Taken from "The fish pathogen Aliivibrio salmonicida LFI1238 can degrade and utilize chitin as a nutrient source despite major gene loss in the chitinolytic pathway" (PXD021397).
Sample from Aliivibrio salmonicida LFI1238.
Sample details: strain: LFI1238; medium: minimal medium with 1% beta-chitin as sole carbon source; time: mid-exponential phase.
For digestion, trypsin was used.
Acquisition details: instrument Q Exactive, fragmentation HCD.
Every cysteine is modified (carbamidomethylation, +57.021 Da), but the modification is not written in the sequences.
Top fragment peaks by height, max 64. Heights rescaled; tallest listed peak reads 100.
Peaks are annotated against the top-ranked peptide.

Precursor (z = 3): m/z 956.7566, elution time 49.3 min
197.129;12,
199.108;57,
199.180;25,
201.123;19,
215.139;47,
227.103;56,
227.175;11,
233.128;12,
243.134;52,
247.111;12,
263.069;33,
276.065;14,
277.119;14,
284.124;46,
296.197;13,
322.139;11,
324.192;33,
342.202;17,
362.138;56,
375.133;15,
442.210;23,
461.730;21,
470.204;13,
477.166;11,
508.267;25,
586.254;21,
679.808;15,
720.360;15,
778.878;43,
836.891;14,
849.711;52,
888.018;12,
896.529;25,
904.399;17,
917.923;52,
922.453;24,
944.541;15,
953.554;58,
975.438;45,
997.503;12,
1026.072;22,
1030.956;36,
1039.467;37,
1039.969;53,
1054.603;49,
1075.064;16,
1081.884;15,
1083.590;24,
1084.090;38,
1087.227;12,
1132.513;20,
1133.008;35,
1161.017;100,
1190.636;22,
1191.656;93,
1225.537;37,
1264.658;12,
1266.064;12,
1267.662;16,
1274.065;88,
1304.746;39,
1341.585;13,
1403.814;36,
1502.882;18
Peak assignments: 508.267 y3 +WFR, 922.453 y6 +REE, 461.730 y6^2, 679.808 y10^2, 778.878 y12^2 +VV, 917.923 y14^2 +YD, 975.438 y15^2 +D, 1039.467 y16^2 +Q, 1132.513 y17^2 +W, 1161.017 y18^2 +G, 1225.537 y19^2 +E, 849.711 y20^3 +P, 322.139 b3 +SAY, 1341.585 y10-17, 1030.956 y16-17^2, 284.124 PEG internal, 470.204 PEGW internal, 1039.969 y16^2 13C, 1133.008 y17^2 13C
Candidate: SAYPEGWQDYDVVASYDREEWFR (0.99)
Elemental formula: C131H174N32O42
Calculated mass: 2867.2463 Da
Bond coverage: 11 of 22
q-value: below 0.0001
Species: Aliivibrio salmonicida
Neutral mass: 2867.248 Da